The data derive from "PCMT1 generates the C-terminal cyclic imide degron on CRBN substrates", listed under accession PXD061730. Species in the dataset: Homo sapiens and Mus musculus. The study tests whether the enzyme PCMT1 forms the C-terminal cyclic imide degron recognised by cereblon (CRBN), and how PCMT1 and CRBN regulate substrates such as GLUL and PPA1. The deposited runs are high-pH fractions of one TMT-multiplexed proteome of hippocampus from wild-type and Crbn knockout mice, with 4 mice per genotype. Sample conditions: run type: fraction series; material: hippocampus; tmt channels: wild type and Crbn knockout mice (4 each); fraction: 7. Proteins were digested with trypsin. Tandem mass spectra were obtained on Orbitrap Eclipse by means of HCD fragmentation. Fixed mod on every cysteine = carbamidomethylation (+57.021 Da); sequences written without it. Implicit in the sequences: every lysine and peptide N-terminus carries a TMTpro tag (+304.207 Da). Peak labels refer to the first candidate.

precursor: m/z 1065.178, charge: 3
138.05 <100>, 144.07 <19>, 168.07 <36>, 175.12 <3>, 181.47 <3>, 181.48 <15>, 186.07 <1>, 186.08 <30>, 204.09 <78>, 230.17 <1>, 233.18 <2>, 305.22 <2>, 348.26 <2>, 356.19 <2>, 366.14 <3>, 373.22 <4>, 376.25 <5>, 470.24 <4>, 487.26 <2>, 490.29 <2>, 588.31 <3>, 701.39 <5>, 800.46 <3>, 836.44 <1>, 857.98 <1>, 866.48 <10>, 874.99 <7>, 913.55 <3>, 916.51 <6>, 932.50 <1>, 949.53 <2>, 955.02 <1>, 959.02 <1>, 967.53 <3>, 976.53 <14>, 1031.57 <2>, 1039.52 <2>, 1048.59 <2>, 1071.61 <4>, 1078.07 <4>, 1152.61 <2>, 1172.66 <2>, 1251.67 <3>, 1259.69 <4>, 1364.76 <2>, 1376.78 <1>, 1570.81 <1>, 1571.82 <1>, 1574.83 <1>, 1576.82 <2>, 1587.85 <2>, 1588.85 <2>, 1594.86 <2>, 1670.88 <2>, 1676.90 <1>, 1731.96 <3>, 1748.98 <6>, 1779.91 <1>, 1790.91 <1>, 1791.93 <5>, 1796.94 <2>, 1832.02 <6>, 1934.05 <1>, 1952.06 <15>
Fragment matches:
* 175.12 = y1 +R
* 373.22 = y3 +PT
* 487.26 = y4 +N
* 588.31 = y5 +T
* 701.39 = y6 +I
* 800.46 = y7 +V
* 913.55 = y8 +L
* 1071.61 = y10 +GT
* 1172.66 = y11 +T
* 1259.69 = y12 +S
* 376.25 = b1 +A
* 490.29 = b2 +N
* 836.44 = b6
* 949.53 = b7 +L
* 1048.59 = b8 +V
* 1376.78 = b11 +ITN
* 356.19 = y3-NH3
* 470.24 = y4-NH3
* 932.50 = b7-NH3
* 1031.57 = b8-NH3
* 348.26 = a1
* 138.05 = HexNAc fragment
* 144.07 = HexNAc fragment
* 168.07 = HexNAc-2H2O
* 186.08 = HexNAc-H2O
* 204.09 = HexNAc
* 366.14 = HexHexNAc
* 874.99 = Y0^2+
* 976.53 = Y1^2+
* 1078.07 = Y2^2+
* 1748.98 = Y0
* 1952.06 = Y1
* 305.22 = whole tag
Ranking:
1. ANSTGTLVITNPTR plus an N-glycan near 1445 Da; its composition is open (confidence 90%)
Precursor neutral mass: 3192.512 Da